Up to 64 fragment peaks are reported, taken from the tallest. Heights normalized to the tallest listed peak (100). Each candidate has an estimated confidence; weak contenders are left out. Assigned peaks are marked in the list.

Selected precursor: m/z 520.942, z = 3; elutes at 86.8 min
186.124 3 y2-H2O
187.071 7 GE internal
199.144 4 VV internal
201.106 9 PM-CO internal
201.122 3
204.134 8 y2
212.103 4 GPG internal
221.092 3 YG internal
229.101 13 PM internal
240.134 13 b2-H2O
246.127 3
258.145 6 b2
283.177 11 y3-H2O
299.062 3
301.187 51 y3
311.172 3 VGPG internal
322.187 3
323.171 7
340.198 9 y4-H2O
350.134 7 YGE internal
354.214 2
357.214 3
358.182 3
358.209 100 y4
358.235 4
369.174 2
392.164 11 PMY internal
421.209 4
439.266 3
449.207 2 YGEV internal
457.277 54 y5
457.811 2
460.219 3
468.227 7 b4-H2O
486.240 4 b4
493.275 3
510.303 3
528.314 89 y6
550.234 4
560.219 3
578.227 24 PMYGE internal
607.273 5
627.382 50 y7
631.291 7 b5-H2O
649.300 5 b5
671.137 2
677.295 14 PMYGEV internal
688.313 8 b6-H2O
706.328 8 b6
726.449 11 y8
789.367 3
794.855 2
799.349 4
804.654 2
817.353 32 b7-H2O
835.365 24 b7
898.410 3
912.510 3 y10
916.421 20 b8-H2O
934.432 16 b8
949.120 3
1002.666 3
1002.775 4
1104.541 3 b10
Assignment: EKPMYGEVVAVGPGK (confidence 99%)
Formula: C70H113N17O21S
Calculated mass: 1559.8018 Da
Share of listed intensity explained: 88%
Bonds covered: 11 of 14
From protein: Co-chaperonin GroES (groES, Q8KF03)
Residues: 33-47
Organism: Chlorobaculum tepidum
Measured neutral mass: 1559.804 Da
Stretches of unproven order: E1-K2, P3-M4, G14-K15

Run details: This one is from Chlorobaculum tepidum TLS. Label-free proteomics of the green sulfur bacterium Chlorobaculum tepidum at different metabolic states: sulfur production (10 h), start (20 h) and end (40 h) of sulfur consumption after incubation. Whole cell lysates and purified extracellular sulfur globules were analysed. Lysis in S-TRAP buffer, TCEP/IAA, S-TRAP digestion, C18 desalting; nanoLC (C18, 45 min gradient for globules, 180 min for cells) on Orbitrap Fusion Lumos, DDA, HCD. Conditions of this sample: material: whole cell lysate; time: 40 hours post incubation. Digested with trypsin. Which fragmentation method? HCD.